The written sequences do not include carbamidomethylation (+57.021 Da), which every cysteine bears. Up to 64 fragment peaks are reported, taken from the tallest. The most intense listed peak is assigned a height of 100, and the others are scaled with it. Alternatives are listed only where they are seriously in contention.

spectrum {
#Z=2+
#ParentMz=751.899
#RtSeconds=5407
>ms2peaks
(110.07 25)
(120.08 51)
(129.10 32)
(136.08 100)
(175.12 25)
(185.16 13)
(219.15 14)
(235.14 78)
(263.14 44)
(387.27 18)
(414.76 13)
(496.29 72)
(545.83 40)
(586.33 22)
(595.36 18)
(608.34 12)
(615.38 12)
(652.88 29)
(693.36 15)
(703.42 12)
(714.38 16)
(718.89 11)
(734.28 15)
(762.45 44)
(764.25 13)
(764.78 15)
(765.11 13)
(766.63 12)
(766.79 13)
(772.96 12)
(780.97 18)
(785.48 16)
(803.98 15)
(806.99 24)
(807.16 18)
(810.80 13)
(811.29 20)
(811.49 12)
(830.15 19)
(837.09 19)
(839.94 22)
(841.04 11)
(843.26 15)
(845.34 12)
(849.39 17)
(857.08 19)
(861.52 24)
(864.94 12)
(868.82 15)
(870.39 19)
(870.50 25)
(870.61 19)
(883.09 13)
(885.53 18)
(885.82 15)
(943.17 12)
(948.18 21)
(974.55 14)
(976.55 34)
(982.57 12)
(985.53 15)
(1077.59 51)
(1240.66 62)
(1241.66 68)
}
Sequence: VYYTDVFLDVIR
Match confidence: 99%
PTMs: none
Elemental formula: C72H107N15O20
Calculated mass: 1501.7817 Da
From protein: Low-density lipoprotein receptor-related protein 4 (LRP4, O75096)
Location: 1399-1410
Order taken from the database: V1-Y2, L8-D9, V10-I11
Interpreted peaks:
175.12: y1+
387.27: y3+
615.38: y5+
762.45: y6+
861.52: y7+
976.55: y8+
1077.59: y9+
1240.66: y10+
263.14: b2+
693.36: y11-H2O++
235.14: a2+
120.08: imm. F
136.08: imm. Y
1241.66: y10+ isotope

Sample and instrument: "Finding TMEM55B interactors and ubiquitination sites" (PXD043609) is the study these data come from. Species: Homo sapiens. Sample conditions: strain: U2OS; material: cells; genotype: overexpression of TMEM55B-GFP; extract: GFP immunoprecipitation, gel bands. Protease: trypsin. MS instrument: Orbitrap Fusion Lumos | fragmentation: HCD.